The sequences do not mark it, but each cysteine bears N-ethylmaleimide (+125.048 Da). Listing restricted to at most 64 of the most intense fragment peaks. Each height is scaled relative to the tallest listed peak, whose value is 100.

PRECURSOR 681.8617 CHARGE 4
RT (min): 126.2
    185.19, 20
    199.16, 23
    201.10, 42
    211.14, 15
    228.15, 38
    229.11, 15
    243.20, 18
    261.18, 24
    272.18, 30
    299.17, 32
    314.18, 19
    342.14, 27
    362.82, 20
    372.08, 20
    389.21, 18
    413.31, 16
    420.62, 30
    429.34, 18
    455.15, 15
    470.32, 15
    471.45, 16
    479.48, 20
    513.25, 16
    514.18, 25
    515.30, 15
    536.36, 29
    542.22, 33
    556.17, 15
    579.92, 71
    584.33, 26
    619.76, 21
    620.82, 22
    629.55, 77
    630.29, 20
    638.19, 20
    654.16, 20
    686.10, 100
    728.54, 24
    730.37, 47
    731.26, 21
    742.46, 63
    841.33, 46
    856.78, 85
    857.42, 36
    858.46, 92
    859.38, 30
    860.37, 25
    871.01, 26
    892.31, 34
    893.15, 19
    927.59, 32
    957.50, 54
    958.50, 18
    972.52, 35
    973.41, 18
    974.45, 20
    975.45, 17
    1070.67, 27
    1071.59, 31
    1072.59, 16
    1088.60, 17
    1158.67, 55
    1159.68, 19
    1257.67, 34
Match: INALTAASEAACLIVSVDETIKNPR
How sure: 0.99
Intensity explained: 50%
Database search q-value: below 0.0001
Order taken from the database: I1-N2, L4-T5, A7-E9, C12-L13, K22-N23, P24-R25
Peak labels:
    185.19, 20 "unassigned"
    199.16, 23 "unassigned"
    201.10, 42 "unassigned"
    211.14, 15 "b2-NH3"
    228.15, 38 "b2"
    229.11, 15 "unassigned"
    243.20, 18 "unassigned"
    261.18, 24 "unassigned"
    272.18, 30 "y2"
    299.17, 32 "b3"
    314.18, 19 "y5 2+"
    342.14, 27 "unassigned"
    362.82, 20 "unassigned"
    372.08, 20 "unassigned"
    389.21, 18 "unassigned"
    413.31, 16 "unassigned"
    420.62, 30 "unassigned"
    429.34, 18 "y7 2+"
    455.15, 15 "unassigned"
    470.32, 15 "unassigned"
    471.45, 16 "unassigned"
    479.48, 20 "unassigned"
    513.25, 16 "b5"
    514.18, 25 "y4"
    515.30, 15 "unassigned"
    536.36, 29 "y9 2+"
    542.22, 33 "unassigned"
    556.17, 15 "unassigned"
    579.92, 71 "y10 2+"
    584.33, 26 "b6"
    619.76, 21 "unassigned"
    620.82, 22 "unassigned"
    629.55, 77 "y11 2+"
    630.29, 20 "unassigned"
    638.19, 20 "unassigned"
    654.16, 20 "unassigned"
    686.10, 100 "y12 2+"
    728.54, 24 "y6"
    730.37, 47 "unassigned"
    731.26, 21 "unassigned"
    742.46, 63 "b8 or y13 2+"
    841.33, 46 "unassigned"
    856.78, 85 "y14 2+"
    857.42, 36 "y7"
    858.46, 92 "unassigned"
    859.38, 30 "unassigned"
    860.37, 25 "unassigned"
    871.01, 26 "unassigned"
    892.31, 34 "y15 2+"
    893.15, 19 "unassigned"
    927.59, 32 "y16 2+"
    957.50, 54 "unassigned"
    958.50, 18 "unassigned"
    972.52, 35 "y8"
    973.41, 18 "y8 M+1"
    974.45, 20 "unassigned"
    975.45, 17 "unassigned"
    1070.67, 27 "unassigned"
    1071.59, 31 "y9"
    1072.59, 16 "y9 M+1"
    1088.60, 17 "unassigned"
    1158.67, 55 "y10"
    1159.68, 19 "y10 M+1"
    1257.67, 34 "y11"

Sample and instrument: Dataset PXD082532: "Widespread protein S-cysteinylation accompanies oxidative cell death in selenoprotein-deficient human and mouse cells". The study's record names Homo sapiens and Mus musculus. Sample details: extract: in-gel tryptic digest. The digesting enzyme was trypsin. How were the spectra acquired? On Orbitrap Fusion Lumos, using HCD. Fragments were measured at unit resolution, so match them within 0.5 m/z.